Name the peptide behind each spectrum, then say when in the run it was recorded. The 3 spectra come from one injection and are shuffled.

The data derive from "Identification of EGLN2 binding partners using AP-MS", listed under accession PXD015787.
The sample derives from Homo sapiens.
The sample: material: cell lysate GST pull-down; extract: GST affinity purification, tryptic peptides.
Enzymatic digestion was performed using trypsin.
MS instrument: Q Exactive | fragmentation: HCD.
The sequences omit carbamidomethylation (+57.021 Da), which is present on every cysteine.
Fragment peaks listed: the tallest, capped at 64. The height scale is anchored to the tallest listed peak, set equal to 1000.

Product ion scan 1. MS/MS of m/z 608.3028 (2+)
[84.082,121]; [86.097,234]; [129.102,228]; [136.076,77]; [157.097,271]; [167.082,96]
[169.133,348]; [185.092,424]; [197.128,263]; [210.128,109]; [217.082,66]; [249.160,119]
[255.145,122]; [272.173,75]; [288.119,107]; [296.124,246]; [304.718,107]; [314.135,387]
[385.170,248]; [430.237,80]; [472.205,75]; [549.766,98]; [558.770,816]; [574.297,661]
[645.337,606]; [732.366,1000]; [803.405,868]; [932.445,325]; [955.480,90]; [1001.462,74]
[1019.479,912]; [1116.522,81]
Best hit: VPSEASAGSGTPR
How sure: near certain
Fragment annotation: {"y(8)": 732.366, "y(11)": 1019.479, "y(9)": 803.405, "y(12)++": 558.770, "y(6)": 574.297, "y(7)": 645.337, "internal PS": 185.092, "internal PSE": 314.135, "a(2)": 169.133, "y(10)": 932.445, "internal PS-CO": 157.097, "b(2)": 197.128, "internal PSEA": 385.170, "internal PSE-H2O": 296.124, "y(2)-NH3": 255.145, "internal SEA": 288.119, "y(12)-H2O++": 549.766, "internal PS-H2O": 167.082, "y(12)": 1116.522, "y(4)": 430.237, "y(2)": 272.173, "internal PSEAS": 472.205, "y(11)-H2O": 1001.462, "internal SE": 217.082}
Eluted at 7.3 min

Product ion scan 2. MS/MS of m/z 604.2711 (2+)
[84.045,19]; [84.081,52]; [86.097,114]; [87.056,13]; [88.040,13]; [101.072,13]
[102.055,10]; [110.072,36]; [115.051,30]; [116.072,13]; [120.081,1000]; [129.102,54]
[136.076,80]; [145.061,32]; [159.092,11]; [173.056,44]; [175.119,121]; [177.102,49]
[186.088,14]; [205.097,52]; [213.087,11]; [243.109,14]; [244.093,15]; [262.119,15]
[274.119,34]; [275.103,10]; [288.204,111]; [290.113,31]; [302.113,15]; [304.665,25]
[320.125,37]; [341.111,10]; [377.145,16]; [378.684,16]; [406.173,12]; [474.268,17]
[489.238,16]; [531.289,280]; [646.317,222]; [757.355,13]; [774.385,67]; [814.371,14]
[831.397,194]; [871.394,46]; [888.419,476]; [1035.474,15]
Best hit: DGFGGQDGGELR
How sure: near certain
Fragment annotation: {"F immonium": 120.081, "y(9)": 888.419, "y(5)": 531.289, "y(6)": 646.317, "y(8)": 831.397, "y(1)": 175.119, "L/I immonium": 86.097, "y(2)": 288.204, "internal GF": 205.097, "internal GF-CO": 177.102, "y(9)-NH3": 871.394, "b(2)": 173.056, "b(3)": 320.125, "a(2)": 145.061, "internal GG": 115.051, "E-H2O immonium": 84.045, "y(4)": 474.268, "b(4)": 377.145, "y(7)-H2O++": 378.684, "internal QD": 244.093, "internal GFG": 262.119, "b(3)-H2O": 302.113, "y(8)-NH3": 814.371, "internal GGQ": 243.109, "internal GQ": 186.088, "Q immonium": 101.072, "y(7)-NH3": 757.355, "a(1)": 88.040, "internal GG-CO": 87.056, "E immonium": 102.055}
Eluted at 17.2 min

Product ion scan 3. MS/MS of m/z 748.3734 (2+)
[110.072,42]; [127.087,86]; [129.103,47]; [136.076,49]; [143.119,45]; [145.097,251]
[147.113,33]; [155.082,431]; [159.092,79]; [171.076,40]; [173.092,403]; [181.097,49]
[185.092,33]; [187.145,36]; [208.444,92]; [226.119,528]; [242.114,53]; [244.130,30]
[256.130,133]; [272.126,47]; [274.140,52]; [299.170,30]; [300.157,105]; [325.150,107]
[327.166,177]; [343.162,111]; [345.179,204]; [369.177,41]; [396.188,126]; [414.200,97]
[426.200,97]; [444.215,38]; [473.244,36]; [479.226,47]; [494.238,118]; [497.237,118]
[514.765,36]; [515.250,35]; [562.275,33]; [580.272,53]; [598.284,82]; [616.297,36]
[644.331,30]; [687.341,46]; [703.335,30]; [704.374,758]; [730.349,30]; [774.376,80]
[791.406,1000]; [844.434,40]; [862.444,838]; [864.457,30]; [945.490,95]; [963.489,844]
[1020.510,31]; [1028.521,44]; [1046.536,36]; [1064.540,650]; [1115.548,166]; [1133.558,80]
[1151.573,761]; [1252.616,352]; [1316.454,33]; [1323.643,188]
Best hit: ATATSTTASPLRDGF
How sure: near certain
Fragment annotation: {"y(7)": 791.406, "y(9)": 963.489, "y(8)": 862.444, "y(11)": 1151.573, "y(6)": 704.374, "y(10)": 1064.540, "b(3)-H2O": 226.119, "b(2)-H2O": 155.082, "b(2)": 173.092, "y(12)": 1252.616, "a(2)": 145.097, "b(4)": 345.179, "y(13)": 1323.643, "b(4)-H2O": 327.166, "internal ASP": 256.130, "y(4)": 494.238, "b(5)-H2O": 414.200, "y(9)-H2O": 945.490, "y(11)-H2O": 1133.558, "internal TAT": 274.140, "b(8)-H2O": 687.341, "y(8)-H2O": 844.434, "b(7)-H2O": 616.297, "y(10)-H2O": 1046.536, "y(9)-H2O++": 473.244, "b(6)-H2O": 515.250, "internal SP": 185.092, "b(3)": 244.130}
Eluted at 21.4 min